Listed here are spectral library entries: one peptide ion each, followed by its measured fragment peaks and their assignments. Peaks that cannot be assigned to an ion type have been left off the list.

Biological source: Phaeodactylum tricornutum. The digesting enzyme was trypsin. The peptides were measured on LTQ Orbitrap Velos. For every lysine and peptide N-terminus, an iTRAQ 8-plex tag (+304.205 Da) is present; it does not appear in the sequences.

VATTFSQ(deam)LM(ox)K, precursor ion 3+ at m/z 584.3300
267.679(143) y2-CH4SO++; 299.677(305) y2++; 356.219(415) y3++; 404.278(188) b1+
451.313(999) y1+; 464.259(101) y5++; 475.309(113) b2+; 534.349(256) y2-CH4SO+
562.996(417) p-CH4SO+++; 576.361(200) b3+; 578.330(116) p-H2O+++; 580.335(149) y2-H2O+
598.349(946) y2+; 647.435(106) y3-CH4SO+; 659.402(302) b4-H2O+; 677.408(406) b4+
711.429(385) y3+; 776.477(116) y4-CH4SO+; 824.476(417) b5+; 840.472(129) y4+
893.500(128) b6-H2O+; 911.505(230) b6+; 927.499(254) y5+; 1022.535(130) b7-H2O+
1040.547(897) b7+; 1153.642(157) b8+
Certainty: 99%

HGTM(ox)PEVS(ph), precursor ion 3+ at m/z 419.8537
110.071(508) H immonium; 186.016(237) y1+; 187.107(302) y2-H3PO4+; 199.107(121) PE-CO internal
221.638(282) b1++; 227.102(217) PE internal; 250.147(151) b2++; 285.084(87) y2+
291.666(216) b3-H2O++; 300.672(585) b3++; 305.209(98) cleaved tag; 365.184(490) b4-H2O++
374.189(999) b4++; 413.203(213) y4-H3PO4+; 414.276(55) a1+; 442.267(146) b1+
487.235(126) b6++; 499.285(49) b2+; 600.337(63) b3+; 683.376(85) b4-CH4SO+
747.367(143) b4+
Certainty: 95%

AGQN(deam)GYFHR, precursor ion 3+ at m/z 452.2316
101.071(79) Q immonium; 110.071(708) H immonium; 136.075(815) Y immonium; 158.093(81) y1-NH3+
175.118(885) y1+; 186.087(113) GQ internal; 230.126(140) y3++; 285.134(81) FH internal
295.150(159) y2-NH3+; 305.209(343) cleaved tag; 312.178(466) y2+; 340.168(98) y5++
348.255(88) a1+; 376.245(999) b1+; 433.266(641) b2+; 459.245(713) y3+
533.330(71) a3+; 622.307(279) y4+; 662.300(76) y5-NH3+; 679.328(653) y5+
733.373(94) b5+; 777.328(114) y6-NH3+; 794.355(611) y6+; 905.389(85) y7-NH3+
Certainty: 99%